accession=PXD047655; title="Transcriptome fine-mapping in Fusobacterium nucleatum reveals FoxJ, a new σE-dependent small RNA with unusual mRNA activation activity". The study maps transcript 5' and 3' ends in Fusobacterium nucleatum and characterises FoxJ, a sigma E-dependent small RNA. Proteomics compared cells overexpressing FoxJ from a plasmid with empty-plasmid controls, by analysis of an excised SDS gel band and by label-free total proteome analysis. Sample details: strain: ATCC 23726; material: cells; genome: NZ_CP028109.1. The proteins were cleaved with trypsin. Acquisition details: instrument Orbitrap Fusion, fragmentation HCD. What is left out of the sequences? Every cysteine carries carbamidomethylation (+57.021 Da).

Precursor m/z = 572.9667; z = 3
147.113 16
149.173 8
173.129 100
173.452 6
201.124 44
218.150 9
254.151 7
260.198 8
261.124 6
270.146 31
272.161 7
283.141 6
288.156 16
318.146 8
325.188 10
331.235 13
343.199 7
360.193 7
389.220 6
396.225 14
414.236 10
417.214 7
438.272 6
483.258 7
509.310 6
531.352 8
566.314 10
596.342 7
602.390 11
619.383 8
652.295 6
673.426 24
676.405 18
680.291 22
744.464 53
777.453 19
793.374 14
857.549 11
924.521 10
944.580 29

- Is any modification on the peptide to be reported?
  Reportable modification: yes; deamidation on N4.

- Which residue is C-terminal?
  Lysine, written K.

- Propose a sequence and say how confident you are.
  KTDN[Deamidated]GYIFTGPYVIK
Estimated confidence: good
Could also be: nothing close

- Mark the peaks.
  680.29: b6
777.45: y7
676.41: y6
147.11: y1
793.37: b7
924.52: y8
260.20: y2
619.38: y5
652.30: a6

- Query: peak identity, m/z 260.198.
  m/z 260.198 is identified as y2, representing the last 2 residues (IK), charge 1+.